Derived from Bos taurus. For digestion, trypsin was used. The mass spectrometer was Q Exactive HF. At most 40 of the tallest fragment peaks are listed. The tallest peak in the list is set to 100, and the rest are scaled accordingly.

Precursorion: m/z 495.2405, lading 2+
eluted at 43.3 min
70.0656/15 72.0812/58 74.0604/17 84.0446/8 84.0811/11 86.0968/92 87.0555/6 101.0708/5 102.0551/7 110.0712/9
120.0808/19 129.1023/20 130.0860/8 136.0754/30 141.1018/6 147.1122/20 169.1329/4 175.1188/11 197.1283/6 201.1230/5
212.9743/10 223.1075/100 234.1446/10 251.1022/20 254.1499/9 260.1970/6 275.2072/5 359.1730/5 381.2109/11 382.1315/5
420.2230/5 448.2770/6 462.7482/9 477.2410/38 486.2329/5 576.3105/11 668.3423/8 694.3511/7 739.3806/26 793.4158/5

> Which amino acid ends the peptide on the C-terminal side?
K, that is, lysine.

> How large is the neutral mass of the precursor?
That works out to 988.466 Da: (m/z − 1.00728) × 2.

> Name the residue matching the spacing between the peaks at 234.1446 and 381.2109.
The spacing comes out at 147.0663. That corresponds to phenylalanine (F), residue mass 147.0684.

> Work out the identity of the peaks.
147.11 -> y1+, 234.14 -> y2+, 381.21 -> y3+, 668.34 -> y5+, 739.38 -> y6+, 251.10 -> b2+, 129.10 -> y1-H2O+, 130.09 -> y1-NH3+, 223.11 -> a2+, 486.23 -> p-H2O++, 359.17 -> int AC[Propionamide]L, 84.08 -> immonium K-NH3, 86.10 -> immonium L/I, 120.08 -> immonium F, 136.08 -> immonium Y

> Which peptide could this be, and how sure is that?
SYAC[Propionamide]LFSK
Estimated confidence: 0.99
Probably mixed in: SQIHDIVLVGGSTR (3+), giving 175.12 -> y1+, 477.24 -> y5+, 576.31 -> y6+, 694.35 -> b6+, 793.42 -> b7+